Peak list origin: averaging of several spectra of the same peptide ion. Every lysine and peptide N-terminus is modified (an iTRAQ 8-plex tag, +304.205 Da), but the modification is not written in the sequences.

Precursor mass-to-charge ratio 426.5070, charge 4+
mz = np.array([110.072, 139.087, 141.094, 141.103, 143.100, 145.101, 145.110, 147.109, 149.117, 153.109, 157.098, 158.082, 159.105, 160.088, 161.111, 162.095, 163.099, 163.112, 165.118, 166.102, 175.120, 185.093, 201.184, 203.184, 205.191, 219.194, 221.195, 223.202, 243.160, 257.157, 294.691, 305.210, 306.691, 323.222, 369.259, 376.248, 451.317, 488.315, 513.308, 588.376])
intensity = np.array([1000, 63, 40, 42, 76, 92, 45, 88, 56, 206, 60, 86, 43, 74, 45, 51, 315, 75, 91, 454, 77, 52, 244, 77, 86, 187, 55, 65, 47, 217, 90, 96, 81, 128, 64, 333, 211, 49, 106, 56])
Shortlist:
1. AHVVTTTTHK: firm
Modifications: only the fixed ones; Formula: C61[13C]14H127N21[15N]2O21; Intensity explained: 41%; Bonds covered: 5 of 9; Protein match: Serine hydroxymethyltransferase (glyA, P0A825); Protein positions: 220-229; Stretches of unproven order: V4-T8
Peak annotations: y(1) = 451.32, y(2) = 588.38, y(2)++ = 294.69, b(1) = 376.25, b(2) = 513.31, b(2)++ = 257.16, b(3)++ = 306.69, imm(H) = 110.07, tag ion = 305.21

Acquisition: This one is from Escherichia coli. The fragments were produced by HCD.